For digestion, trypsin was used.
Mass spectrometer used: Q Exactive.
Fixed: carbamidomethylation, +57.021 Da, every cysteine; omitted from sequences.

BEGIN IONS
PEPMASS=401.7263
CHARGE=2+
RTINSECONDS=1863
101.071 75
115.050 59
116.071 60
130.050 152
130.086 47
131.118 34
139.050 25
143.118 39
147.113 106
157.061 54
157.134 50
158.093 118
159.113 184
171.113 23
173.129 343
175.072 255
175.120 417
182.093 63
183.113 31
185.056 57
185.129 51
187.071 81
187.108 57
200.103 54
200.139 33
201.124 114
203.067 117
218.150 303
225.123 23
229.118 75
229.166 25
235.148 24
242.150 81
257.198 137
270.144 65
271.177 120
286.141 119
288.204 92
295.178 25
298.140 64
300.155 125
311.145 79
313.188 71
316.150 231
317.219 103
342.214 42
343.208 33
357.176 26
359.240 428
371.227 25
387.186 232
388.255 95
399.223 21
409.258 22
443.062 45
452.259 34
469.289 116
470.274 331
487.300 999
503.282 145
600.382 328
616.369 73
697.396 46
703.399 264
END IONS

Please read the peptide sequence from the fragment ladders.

Precursor at m/z 401.7263 and 2+, hence neutral mass 801.438 Da.

The y series is read from the C-terminus and starts from water plus a proton (19.018):
y1 175.120: +156.102 = R
y2 288.204: +113.084 = L/I
y3 359.240: +71.036 = A
y4 487.300: +128.060 = Q
y5 600.382: +113.082 = L/I
MH+ - last y ion: 202.06 = a gap consistent with A + M, or D + S

Take a proton (1.007) as the start and read the b series from the N-terminus:
b2 203.067: +202.060 = a gap consistent with A + M, or D + S
b3 316.150: +113.083 = L/I

Combined: [gap 202.060]LQALR. These steps give only the mass of each gap. Each L may be isoleucine.

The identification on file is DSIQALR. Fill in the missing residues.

202.060 Da is DS, whose residues add up to 202.059.
Whole peptide: calculated 801.434 Da, measured 801.438.

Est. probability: 0.95
Ion assignments: immonium Q 101.071, int. AL-CO 157.134, y1-NH3 158.093, int. SI-CO 173.129, a2 175.072, y1 175.120, int. SI-H2O 183.113, b2-H2O 185.056, int. AL 185.129, int. QA 200.103, int. SI 201.124, b2 203.067, int. IQ 242.150, y2-NH3 271.177, y2 288.204, b3-H2O 298.140, int. IQA 313.188, b3 316.150, y3-NH3 342.214, y3 359.240, y4-H2O 469.289, y4-NH3 470.274, y4 487.300, y5 600.382